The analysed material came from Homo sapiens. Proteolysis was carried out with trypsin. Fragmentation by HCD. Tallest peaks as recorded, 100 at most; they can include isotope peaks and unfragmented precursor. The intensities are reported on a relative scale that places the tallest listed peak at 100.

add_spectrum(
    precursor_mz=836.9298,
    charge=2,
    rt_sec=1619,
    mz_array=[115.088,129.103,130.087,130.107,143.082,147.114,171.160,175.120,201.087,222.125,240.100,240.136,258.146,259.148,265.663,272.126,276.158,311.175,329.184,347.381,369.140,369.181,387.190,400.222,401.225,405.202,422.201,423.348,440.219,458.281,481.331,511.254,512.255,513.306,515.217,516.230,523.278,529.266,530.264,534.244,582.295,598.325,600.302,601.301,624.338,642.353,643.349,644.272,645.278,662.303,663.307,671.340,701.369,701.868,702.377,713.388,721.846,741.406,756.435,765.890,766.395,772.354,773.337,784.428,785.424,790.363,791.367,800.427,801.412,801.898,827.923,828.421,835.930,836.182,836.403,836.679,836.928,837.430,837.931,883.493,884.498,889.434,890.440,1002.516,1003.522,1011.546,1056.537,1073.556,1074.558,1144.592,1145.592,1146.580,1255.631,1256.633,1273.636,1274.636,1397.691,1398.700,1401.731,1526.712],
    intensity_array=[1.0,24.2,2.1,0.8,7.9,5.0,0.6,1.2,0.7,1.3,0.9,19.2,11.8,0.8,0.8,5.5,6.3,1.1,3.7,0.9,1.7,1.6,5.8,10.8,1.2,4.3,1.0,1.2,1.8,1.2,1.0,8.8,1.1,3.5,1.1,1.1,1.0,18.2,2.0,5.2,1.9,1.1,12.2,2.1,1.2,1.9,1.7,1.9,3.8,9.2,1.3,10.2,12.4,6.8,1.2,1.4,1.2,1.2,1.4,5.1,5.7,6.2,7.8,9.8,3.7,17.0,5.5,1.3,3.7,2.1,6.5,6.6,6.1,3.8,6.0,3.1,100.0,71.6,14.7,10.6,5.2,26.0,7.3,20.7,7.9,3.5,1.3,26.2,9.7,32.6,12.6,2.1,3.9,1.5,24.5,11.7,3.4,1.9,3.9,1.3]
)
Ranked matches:
1. AAEKEAALVQQEEEK: 99%
Modified residues: none
Elemental formula: C70H117N19O28
Calculated mass: 1671.8315 Da
Neutral mass: 1671.845 Da
Explained peaks: 115.09 a2 | 129.10 y1-18 | 130.09 y1-17 | 130.11 y1-18 13C | 143.08 b2 | 147.11 y1 | 201.09 int AE | 258.15 y2-18 | 259.15 y2-18 13C | 272.13 b3 | 276.16 y2 | 311.18 int AEK-18 | 329.18 int AEK | 387.19 y3-18 | 400.22 b4 | 401.23 b4 13C | 405.20 y3 | 511.25 b5-18 | 512.26 b5-18 13C | 515.22 int QQEE | 516.23 y4-18 | 529.27 b5 | 530.26 b5 13C | 534.24 y4 | 582.30 b6-18 | 600.30 b6 | 601.30 b6 13C | 643.35 a7 | 645.28 y5-17 | 662.30 y5 | 663.31 y5 13C | 671.34 b7 | 701.37 y12^2 | 701.87 y12^2 13C | 756.44 a8 | 765.89 y13^2 | 766.40 y13^2 13C | 772.35 y6-18 | 773.34 y6-17 | 784.43 b8 | 785.42 b8 13C | 790.36 y6 | 791.37 y6 13C | 801.41 y14^2 | 827.92 p-18^2 | 828.42 p-18^2 13C | 836.93 p^2 | 837.43 p^2 13C | 837.93 p^2 13C2 | 883.49 b9 | 884.50 b9 13C | 889.43 y7 | 890.44 y7 13C | 1002.52 y8 | 1003.52 y8 13C | 1011.55 b10 | 1056.54 y9-17 | 1073.56 y9 | 1074.56 y9 13C | 1144.59 y10 | 1145.59 y10 13C | 1255.63 y11-18 | 1256.63 y11-18 13C | 1273.64 y11 | 1274.64 y11 13C | 1397.69 b13 | 1398.70 b13 13C | 1401.73 y12